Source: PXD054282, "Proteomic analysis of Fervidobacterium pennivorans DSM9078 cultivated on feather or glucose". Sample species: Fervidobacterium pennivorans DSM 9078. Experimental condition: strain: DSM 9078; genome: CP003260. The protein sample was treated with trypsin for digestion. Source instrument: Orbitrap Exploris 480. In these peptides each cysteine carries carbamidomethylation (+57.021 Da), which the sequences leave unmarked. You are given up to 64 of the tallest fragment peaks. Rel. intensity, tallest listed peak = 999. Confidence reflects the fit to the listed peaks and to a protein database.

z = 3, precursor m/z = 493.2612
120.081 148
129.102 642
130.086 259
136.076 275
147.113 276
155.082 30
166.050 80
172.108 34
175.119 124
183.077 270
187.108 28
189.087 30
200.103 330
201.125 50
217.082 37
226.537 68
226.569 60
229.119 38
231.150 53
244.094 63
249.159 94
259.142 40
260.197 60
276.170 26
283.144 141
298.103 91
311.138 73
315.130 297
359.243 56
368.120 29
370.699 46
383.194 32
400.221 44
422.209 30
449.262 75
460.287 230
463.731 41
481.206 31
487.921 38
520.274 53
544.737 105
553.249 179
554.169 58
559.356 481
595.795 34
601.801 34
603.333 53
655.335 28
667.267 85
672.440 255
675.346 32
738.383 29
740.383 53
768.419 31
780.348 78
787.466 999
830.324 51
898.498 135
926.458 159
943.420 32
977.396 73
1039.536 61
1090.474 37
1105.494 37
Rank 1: KFYIGEHDDIIK, 99%
Chemical formula: C69H104N16O20
Error: +0.3 ppm
Matched intensity: 36%
Bonds covered: 9 of 11
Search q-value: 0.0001
Taxon: Fervidobacterium pennivorans
Residues the ladder does not order: G5-E6
Peak assignments: 120.081 = immonium F | 129.102 = y1-H2O | 130.086 = y1-NH3 | 136.076 = immonium Y | 147.113 = y1 | 259.142 = b2-NH3 | 260.197 = y2 | 276.170 = b2 | 368.120 = internal HDD | 370.699 = y6^2 | 422.209 = b3-NH3 | 463.731 = y8^2 | 481.206 = internal HDDI | 520.274 = y9^2 | 544.737 = b9-NH3^2 | 553.249 = b9^2 | 601.801 = y10^2 | 603.333 = y5 | 675.346 = y11^2 | 738.383 = b6 | 740.383 = y6 | 926.458 = y8 | 1039.536 = y9 | 1105.494 = b9
Apparently also in the isolation window: AQDIVTAIR/2 at m/z 493.78, with 175.119 = y1 | 200.103 = b2 | 315.130 = b3 | 460.287 = y4 | 559.356 = y5 | 672.440 = y6 | 787.466 = y7